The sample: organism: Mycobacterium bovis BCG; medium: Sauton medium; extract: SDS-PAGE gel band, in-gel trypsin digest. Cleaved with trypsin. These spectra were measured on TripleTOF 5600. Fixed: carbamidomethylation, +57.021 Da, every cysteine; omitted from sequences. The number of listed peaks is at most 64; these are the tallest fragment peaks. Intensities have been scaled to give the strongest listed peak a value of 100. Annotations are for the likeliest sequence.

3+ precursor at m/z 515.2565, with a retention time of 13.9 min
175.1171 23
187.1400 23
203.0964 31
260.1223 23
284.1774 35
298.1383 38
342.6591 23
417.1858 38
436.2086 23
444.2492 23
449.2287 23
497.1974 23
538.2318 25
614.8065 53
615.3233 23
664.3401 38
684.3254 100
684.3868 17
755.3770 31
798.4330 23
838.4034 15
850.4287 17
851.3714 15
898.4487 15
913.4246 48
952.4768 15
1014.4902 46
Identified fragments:
- y2, 284.1774
- y6, 684.3254
- y7, 755.3770
- y9, 913.4246
- y10, 1014.4902
- y12^2, 614.8065
- y13^2, 664.3401
- y8-H2O, 838.4034
- b3-H2O, 298.1383
- TGT internal, 260.1223
Proposed peptide: DTVTLTGTAPSSEHK
Confidence in the match: very strong, 99%
PTMs: none | Molecular formula: C64H106N18O26 | Bonds covered: 7 of 14 | Neutral mass: 1542.748 Da | Order not fixed by the main ion series: D1-T2, T4-L5, G7-T8, P10-E13, H14-K15